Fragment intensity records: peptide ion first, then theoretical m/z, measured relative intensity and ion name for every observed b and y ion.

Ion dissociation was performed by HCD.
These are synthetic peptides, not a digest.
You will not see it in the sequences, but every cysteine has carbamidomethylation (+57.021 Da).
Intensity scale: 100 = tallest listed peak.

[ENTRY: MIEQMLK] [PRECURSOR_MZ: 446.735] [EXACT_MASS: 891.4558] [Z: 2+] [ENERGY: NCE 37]
#peak_mz	intensity	annotation
147.1128	90	y1
245.1318	43	b2
260.1969	93	y2
374.1744	9	b3
391.2374	84	y3
519.2960	33	y4
633.2735	1	b5
648.3385	100	y5
761.4226	48	y6

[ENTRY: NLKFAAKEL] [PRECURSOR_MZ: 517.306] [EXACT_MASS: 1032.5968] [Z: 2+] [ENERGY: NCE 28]
#peak_mz	intensity	annotation
132.1019	24	y1
228.1343	50	b2
261.1445	17	y2
356.2292	13	b3
387.2371	8	b7++
389.2395	27	y3
403.7422	59	y7++
451.7584	100	b8++
460.2766	41	y4
460.2842	41	y8++
503.2976	19	b4
531.3137	29	y5
574.3348	16	b5
645.3719	50	b6
678.3821	93	y6
773.4669	39	b7
806.4771	89	y7
902.5094	11	b8

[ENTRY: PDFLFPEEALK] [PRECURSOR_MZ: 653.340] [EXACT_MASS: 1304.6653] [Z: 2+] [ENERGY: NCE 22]
#peak_mz	intensity	annotation
147.1128	10	y1
213.0870	35	b2
260.1969	5	y2
360.1554	48	b3
473.2395	51	b4
620.3079	54	b5
686.3719	100	y6
717.3607	5	b6
833.4404	75	y7
946.5244	19	y8
1093.5928	28	y9
1159.5670	5	b10
1208.6198	11	y10

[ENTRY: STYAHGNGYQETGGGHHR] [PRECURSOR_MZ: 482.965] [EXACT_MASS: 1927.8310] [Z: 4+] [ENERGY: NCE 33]
#peak_mz	intensity	annotation
175.1190	40	y1
189.0870	40	b2
282.1435	15	y5++
310.6542	39	y6++
312.1779	39	y2
361.1781	52	y7++
425.6994	18	y8++
449.2368	15	y3
489.7286	14	y9++
502.8909	31	y14+++
506.2582	16	y4
563.2797	32	y5
580.9244	31	y16+++
620.3011	100	y6
685.3032	20	y13++
721.3488	67	y7
788.3322	26	b8
850.3914	36	y8
951.3955	10	b9

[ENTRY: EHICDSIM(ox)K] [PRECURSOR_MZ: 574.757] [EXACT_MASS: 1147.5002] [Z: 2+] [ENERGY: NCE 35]
#peak_mz	intensity	annotation
147.1128	38	y1
267.1088	100	b2
294.1482	48	y2
380.1928	34	b3
407.2323	5	y3
494.2643	10	y4
510.2361	25	y8++
609.2913	13	y5
655.2504	7	b5
742.2825	12	b6
769.3219	37	y6
855.3665	12	b7
882.4059	39	y7

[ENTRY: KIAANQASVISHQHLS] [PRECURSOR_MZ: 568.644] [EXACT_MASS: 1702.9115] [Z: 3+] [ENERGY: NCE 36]
#peak_mz	intensity	annotation
106.0499	73	y1
110.0706	100	imm(H)
219.1339	29	y2
242.1863	19	b2
249.6554	21	b5++
311.1588	12	y5++
313.2234	15	b3
313.6847	37	b6++
349.2032	16	b7++
354.6748	19	y6++
356.1928	48	y3
384.2605	14	b4
392.7192	18	b8++
411.2169	21	y7++
460.7511	4	y8++
484.2514	21	y4
498.3035	13	b5
504.2671	7	y9++
539.7856	4	y10++
603.8149	5	y11++
610.8409	4	b12++
621.3104	32	y5
626.3621	34	b6
660.8364	10	y12++
674.8702	23	b13++
696.3549	10	y13++
697.3992	17	b7
708.3423	68	y6
731.8735	28	y14++
743.3997	18	b14++
784.4312	31	b8
788.4155	10	y15++
821.4265	83	y7
883.4996	21	b9
920.4948	14	y8
996.5837	4	b10
1007.5269	29	y9
1078.5640	15	y10
1206.6226	2	y11

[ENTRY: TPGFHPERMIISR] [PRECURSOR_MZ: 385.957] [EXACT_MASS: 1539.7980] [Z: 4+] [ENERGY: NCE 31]
#peak_mz	intensity	annotation
175.1190	22	y1
199.1077	2	b2
262.1510	4	y2
334.5235	18	y8+++
375.2350	7	y3
380.2098	18	y9+++
388.2340	9	y6++
429.2326	4	y10+++
448.2398	17	y11+++
452.7553	12	y7++
480.5907	22	y12+++
488.3191	2	y4
501.2817	100	y8++
569.8111	23	y9++
619.3596	5	y5
643.3453	12	y10++
671.8561	39	y11++

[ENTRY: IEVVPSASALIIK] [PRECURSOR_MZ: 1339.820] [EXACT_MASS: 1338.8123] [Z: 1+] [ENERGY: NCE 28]
#peak_mz	intensity	annotation
243.1339	8	b2
260.1969	3	y2
342.2024	21	b3
373.2809	2	y3
441.2708	15	b4
486.3650	16	y4
557.4021	10	y5
644.4341	17	y6
696.3926	8	b7
715.4713	6	y7
783.4247	7	b8
854.4618	30	b9
899.5560	100	y9
967.5459	58	b10
998.6245	15	y10
1080.6299	46	b11
1097.6929	13	y11
1193.7140	15	b12

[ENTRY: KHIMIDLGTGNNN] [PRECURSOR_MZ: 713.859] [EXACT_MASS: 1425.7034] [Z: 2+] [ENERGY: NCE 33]
#peak_mz	intensity	annotation
133.0608	57	y1
247.1037	69	y2
266.1612	78	b2
361.1466	17	y3
369.7020	6	b6++
379.2452	100	b3
418.1681	16	y4
426.2440	5	b7++
454.7548	4	b8++
505.2786	9	b9++
510.2857	65	b4
519.2158	11	y5
533.7893	4	b10++
576.2372	18	y6
590.8108	10	b11++
623.3698	79	b5
647.8323	11	b12++
689.3213	11	y7
738.3967	62	b6
851.4808	46	b7
908.5023	37	b8
1009.5499	23	b9
1066.5714	16	b10
1180.6143	18	b11
1294.6572	4	b12
1298.6157	5	y12

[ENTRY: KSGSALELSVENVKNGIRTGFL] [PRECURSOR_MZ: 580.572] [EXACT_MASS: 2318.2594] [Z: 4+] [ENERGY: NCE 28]
#peak_mz	intensity	annotation
132.1019	30	y1
272.6581	3	b6++
337.1794	7	b7++
393.7214	2	b8++
431.2249	23	b5
437.2375	6	b9++
437.2395	6	y4
503.2956	4	y9++
511.9510	3	y14+++
544.3090	29	b6
549.6457	3	y15+++
576.3160	8	b17+++
609.8513	11	y11++
673.3515	56	b7
674.3726	47	y12++
723.9068	34	y13++
730.0622	8	b21+++
763.4461	4	y7
767.4229	100	y14++
786.4356	9	b8
823.9648	37	y15++
873.4677	7	b9
877.4890	6	y8
888.4861	10	y16++
1005.5840	4	y9

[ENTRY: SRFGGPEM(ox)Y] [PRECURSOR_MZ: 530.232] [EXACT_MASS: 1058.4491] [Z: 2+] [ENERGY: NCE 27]
#peak_mz	intensity	annotation
182.0812	51	y1
244.1404	16	b2
253.1295	1	b5++
301.6559	12	b6++
329.1166	48	y2
366.1772	31	b7++
391.2088	6	b3
439.6949	53	b8++
448.2303	13	b4
458.1591	1	y3
505.2518	58	b5
555.2119	9	y4
602.3045	8	b6
612.2334	4	y5
669.2549	1	y6
731.3471	100	b7
816.3232	4	y7
878.3825	41	b8

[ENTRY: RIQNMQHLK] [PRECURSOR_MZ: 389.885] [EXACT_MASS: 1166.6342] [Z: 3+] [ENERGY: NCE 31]
#peak_mz	intensity	annotation
147.1128	42	y1
199.1315	4	y3++
199.6292	6	b3++
256.6506	2	b4++
260.1969	24	y2
270.1924	70	b2
328.6811	6	y5++
397.2558	31	y3
398.2510	79	b3
454.7296	4	b7++
512.2939	100	b4
525.3143	19	y4
643.3344	20	b5
656.3549	19	y5
770.3978	7	y6
771.3930	24	b6
908.4519	2	b7

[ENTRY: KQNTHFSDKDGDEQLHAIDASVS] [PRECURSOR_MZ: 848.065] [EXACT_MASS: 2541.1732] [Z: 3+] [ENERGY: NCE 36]
#peak_mz	intensity	annotation
106.0499	48	y1
205.1183	61	y2
257.1608	15	b2
305.1588	18	b5++
371.2037	28	b3
422.2090	9	b7++
472.2514	19	b4
479.7225	16	b8++
543.7700	29	b9++
591.2985	17	y6
601.2834	36	b10++
609.3104	60	b5
687.3077	32	b12++
756.3787	45	b6
815.8582	47	b14++
872.4003	100	b15++
940.9297	44	b16++
958.4377	35	b8
967.4423	23	y18++
976.4483	88	b17++
1090.5038	46	b19++
1373.6080	12	b12